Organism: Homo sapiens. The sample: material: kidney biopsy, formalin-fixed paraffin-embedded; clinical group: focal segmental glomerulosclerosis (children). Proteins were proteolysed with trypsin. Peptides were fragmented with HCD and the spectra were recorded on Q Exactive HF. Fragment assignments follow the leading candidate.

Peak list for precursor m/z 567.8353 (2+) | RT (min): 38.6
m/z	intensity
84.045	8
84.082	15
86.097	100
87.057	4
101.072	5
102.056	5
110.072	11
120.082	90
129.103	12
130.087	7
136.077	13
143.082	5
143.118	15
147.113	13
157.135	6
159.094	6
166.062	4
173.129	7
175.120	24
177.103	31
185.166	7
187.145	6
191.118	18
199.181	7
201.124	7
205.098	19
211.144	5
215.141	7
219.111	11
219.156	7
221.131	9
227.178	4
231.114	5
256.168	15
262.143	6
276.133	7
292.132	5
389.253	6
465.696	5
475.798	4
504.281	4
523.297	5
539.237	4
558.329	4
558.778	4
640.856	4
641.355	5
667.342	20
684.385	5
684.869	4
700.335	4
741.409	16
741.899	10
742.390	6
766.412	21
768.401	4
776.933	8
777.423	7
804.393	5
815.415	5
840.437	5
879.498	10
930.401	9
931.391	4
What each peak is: 86.097 -> imm L/I, 136.077 -> imm Y, 143.082 -> b2, 175.120 -> y1, 256.168 -> b3, 389.253 -> y3, 504.281 -> y4, 667.342 -> y5, 766.412 -> y6, 879.498 -> y7
Best candidate: AALLVYDITR (confidence 99%)
PTMs: none; Monoisotopic mass: 1133.6445 Da; Matched intensity: 31%; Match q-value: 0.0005; Protein match: Ras-related protein Rab-17 (RAB17, Q9H0T7); Protein positions: 93-102; Observed mass: 1133.656 Da; Specificity: one end was not made by the enzyme